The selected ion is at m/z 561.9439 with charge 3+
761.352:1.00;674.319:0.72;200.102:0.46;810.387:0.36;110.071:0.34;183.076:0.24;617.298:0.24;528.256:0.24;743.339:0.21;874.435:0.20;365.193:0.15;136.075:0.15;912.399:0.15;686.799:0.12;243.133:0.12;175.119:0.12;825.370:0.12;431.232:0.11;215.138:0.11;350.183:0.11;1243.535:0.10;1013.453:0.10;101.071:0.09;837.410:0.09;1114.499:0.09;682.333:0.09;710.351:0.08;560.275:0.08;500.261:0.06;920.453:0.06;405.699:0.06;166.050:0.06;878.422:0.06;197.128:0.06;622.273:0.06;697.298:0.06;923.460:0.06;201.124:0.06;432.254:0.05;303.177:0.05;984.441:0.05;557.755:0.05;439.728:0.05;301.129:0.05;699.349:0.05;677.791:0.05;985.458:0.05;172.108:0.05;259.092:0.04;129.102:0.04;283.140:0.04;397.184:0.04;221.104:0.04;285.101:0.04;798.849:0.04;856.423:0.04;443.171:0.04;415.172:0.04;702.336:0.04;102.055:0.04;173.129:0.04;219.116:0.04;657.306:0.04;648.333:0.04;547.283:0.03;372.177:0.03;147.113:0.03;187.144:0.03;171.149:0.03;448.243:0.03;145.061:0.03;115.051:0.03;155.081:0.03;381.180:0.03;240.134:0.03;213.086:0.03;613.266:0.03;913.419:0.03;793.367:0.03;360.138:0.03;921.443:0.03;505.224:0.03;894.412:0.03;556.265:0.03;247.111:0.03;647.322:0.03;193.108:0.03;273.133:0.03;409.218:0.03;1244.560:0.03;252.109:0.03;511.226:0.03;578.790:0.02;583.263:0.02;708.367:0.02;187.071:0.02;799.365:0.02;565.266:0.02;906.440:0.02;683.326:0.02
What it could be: {"LNHYPGQLSGGEQQR": "firm"}
PTMs: none | Chemical formula: C71H110N24O24 | Theoretical neutral mass: 1682.8125 Da | Matched intensity: 58% | Backbone bonds with an ion: 11 of 14 | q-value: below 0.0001 | Measured neutral mass: 1682.810 Da | Order taken from the database: L1-H3, P5-G6
Peaks accounted for: y1+ at 175.12, y2+ at 303.18, y3+ at 431.23, y4+ at 560.28, y5+ at 617.30, y6+ at 674.32, y7+ at 761.35, y7++ at 381.18, y8+ at 874.44, y11++ at 578.79, b3+ at 365.19, b4+ at 528.26, b6+ at 682.33, b7+ at 810.39, b7++ at 405.70, b8+ at 923.46, y7-H2O+ at 743.34, y7-H2O++ at 372.18, y8-H2O+ at 856.42, y9-NH3+ at 985.46, b4-NH3+ at 511.23, b7-NH3+ at 793.37, b7-NH3++ at 397.18, b8-NH3+ at 906.44, a4+ at 500.26, prec-NH3+++ at 556.27, internal GG at 115.05, internal SG at 145.06, internal PG at 155.08, internal LS-CO at 173.13, internal GE at 187.07, internal LS at 201.12, internal NH at 252.11, internal HY-CO at 273.13, internal PGQ at 283.14, internal HY at 301.13, internal NHY at 415.17, Imm-Q at 101.07, Imm-E at 102.06, Imm-H at 110.07, Imm-Y at 136.08
Probably mixed in: AQIEETTSDYDREK/3 at m/z 562.26, with y1+ at 147.11, b2+ at 200.10, y3+ at 432.25, y4+ at 547.28, y6+ at 825.37, y7+ at 912.40, y8+ at 1013.45, y9+ at 1114.50, y10+ at 1243.54

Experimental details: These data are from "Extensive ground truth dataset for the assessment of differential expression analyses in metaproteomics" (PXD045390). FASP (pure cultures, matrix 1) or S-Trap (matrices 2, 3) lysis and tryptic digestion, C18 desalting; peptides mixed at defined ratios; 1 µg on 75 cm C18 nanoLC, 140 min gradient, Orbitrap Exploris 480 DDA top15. Digestion enzyme: trypsin. Instrument and fragmentation method: Orbitrap Exploris 480, HCD.